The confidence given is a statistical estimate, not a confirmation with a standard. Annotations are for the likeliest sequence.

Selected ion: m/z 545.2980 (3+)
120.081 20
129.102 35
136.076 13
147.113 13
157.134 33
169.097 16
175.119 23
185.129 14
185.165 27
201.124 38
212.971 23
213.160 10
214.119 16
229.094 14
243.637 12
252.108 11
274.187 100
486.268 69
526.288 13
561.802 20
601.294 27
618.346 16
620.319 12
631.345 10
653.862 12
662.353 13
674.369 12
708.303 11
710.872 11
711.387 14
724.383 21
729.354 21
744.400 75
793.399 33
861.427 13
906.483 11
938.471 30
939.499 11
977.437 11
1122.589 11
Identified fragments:
175.119  y(1) +R
744.400  y(8)
938.471  y(10) +GH
526.288  y(11) 2+ +L
1122.589  y(12) +A
561.802  y(12) 2+
618.346  y(13) 2+ +I
653.862  y(14) 2+ +A
214.119  b(2) +VN
229.094  NGG internal
Suggested sequence: VNGGAIALGHPLAGSGSR (prob. 0.90)
Protein: 3-ketoacyl-CoA thiolase, mitochondrial (ACAA2, Q3T0R7) | Protein positions: 343-360 | Protein's organism: Bos taurus | Measured neutral mass: 1632.872 Da | Specificity: one end was not made by the enzyme | Stretches of unproven order: V1-N2, G9-H10, P11-S17

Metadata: Biological source: Bos taurus. The digestion used trypsin. MS used: Q Exactive HF.